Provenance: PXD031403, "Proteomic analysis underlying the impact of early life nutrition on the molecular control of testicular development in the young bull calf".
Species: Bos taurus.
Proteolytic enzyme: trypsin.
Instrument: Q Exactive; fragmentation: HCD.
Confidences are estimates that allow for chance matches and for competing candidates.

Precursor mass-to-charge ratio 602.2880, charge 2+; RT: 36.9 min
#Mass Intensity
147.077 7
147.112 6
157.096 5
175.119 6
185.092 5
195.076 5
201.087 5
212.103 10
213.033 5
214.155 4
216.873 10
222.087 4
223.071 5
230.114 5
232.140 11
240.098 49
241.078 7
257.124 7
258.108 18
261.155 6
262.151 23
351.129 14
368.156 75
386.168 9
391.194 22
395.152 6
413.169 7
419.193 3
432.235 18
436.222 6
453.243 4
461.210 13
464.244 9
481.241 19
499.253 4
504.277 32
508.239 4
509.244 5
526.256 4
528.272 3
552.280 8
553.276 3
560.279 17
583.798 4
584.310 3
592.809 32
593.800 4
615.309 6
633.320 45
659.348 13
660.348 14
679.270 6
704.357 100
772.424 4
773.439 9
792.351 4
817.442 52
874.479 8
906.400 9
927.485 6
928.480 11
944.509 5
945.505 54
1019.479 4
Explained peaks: 147.11 = y1, 261.16 = y2, 679.27 = y5, 792.35 = y6, 906.40 = y7, 1019.48 = y8, 185.09 = b2, 157.10 = a2
Putative IDs: {"SPLNIC[Carbamidomethyl]EENK": 0.90}
Molecular formula: C49H82N14O19S; Precursor error: +1.1 ppm; Cleavages seen: 6 of 9; Protein: Krev interaction trapped protein 1 (KRIT1, Q6TNJ1)
Probable co-eluting peptide: EQQLAEIESR, charge 2, m/z 601.80; its peaks: 175.12 = y1, 258.11 = b2, 262.15 = y2, 386.17 = b3, 391.19 = y3, 499.25 = b4, 504.28 = y4, 633.32 = y5, 704.36 = y6, 817.44 = y7